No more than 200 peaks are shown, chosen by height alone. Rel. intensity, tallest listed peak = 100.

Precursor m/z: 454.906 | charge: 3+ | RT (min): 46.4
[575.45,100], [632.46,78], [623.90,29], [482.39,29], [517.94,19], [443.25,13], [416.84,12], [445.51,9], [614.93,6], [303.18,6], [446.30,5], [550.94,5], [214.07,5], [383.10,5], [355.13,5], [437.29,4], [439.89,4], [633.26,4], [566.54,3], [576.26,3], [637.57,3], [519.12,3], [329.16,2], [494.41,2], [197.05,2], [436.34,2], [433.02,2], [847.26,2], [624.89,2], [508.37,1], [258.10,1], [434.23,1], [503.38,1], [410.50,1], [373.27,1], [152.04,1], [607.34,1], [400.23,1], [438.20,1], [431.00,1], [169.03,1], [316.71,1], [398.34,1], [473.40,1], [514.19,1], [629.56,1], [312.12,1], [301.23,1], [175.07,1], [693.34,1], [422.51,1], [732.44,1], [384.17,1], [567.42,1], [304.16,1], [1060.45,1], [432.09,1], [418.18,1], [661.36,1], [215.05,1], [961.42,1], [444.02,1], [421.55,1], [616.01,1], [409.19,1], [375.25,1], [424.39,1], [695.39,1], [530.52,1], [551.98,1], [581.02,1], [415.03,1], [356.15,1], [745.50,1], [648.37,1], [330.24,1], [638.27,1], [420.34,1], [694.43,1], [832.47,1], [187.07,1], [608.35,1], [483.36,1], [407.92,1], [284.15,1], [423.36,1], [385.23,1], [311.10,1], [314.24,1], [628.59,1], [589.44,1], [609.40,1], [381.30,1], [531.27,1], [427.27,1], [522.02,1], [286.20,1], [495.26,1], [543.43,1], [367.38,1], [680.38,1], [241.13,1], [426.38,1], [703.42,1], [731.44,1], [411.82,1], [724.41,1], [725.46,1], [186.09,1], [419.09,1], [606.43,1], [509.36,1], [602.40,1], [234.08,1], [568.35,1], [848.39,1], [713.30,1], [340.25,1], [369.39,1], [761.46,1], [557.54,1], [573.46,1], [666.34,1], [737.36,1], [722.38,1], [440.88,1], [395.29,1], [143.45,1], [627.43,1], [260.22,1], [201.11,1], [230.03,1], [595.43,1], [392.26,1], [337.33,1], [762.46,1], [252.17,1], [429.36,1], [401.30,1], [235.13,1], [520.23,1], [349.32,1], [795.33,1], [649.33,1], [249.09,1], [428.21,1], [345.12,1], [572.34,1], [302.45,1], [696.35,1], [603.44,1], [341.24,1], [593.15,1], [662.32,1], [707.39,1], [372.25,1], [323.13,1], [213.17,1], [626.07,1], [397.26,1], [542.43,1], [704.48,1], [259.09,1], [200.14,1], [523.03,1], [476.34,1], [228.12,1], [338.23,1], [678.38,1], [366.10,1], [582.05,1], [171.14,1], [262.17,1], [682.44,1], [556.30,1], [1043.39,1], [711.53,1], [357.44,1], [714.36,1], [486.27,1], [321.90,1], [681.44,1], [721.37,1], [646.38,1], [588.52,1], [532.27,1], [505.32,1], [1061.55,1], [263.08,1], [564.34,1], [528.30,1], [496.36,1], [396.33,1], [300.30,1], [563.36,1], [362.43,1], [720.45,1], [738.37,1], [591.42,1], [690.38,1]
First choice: VNDAMSLLTDKR
P(correct): 0.99
Chemical formula: C56H99N17O20S; Bond coverage: 5 of 11; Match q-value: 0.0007; Residues whose order the peaks leave open: V1-N2, S6-D10, K11-R12
Peak annotations:
* 575.45 = y10^2
* 632.46 = y11^2 or y5
* 482.39 = y8^2
* 517.94 = y9^2
* 416.84 = y7^2
* 303.18 = y2
* 214.07 = b2
* 383.10 = b4-NH3
* 329.16 = b3
* 384.17 = b4-NH3 isotope

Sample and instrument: The digestion used trypsin. Recorded with CID fragmentation (instrument: LTQ Orbitrap Velos). Fragments were measured at unit resolution, so match them within 0.5 m/z.